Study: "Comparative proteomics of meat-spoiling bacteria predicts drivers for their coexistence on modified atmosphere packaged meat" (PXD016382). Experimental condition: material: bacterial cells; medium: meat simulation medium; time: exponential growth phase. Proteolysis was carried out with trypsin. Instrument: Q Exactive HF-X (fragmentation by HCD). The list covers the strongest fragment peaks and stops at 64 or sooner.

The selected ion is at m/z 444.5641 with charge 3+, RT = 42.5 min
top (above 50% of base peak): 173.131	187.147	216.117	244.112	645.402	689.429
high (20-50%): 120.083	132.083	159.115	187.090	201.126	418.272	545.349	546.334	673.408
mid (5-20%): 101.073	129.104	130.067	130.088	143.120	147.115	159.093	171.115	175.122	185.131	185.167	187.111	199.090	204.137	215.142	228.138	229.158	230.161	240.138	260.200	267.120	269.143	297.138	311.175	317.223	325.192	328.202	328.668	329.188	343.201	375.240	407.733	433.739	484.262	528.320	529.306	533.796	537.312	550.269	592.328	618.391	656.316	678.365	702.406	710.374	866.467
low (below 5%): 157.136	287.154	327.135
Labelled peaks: 147.12 -> y1 +K, 328.67 -> y6(2+), 215.14 -> b2 +TI, 343.20 -> b3 +Q, 129.10 -> y1-H2O, 130.09 -> y1-NH3, 201.13 -> y2-NH3, 592.33 -> y6-CH4SO, 325.19 -> b3-H2O, 187.15 -> a2, 101.07 -> imm(Q), 120.08 -> imm(F), 159.09 -> imm(W)
Top candidate: TIQWFPGHM[+15.9949]AK
P(correct): 90%
PTMs: oxidation on M9
Monoisotopic mass: 1330.6492 Da
Error: +15.9 ppm
Cleavages seen: 4 of 10
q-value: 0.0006
Precursor neutral mass: 1330.670 Da
Order not fixed by the main ion series: T1-I2, W4-F5, P6-A10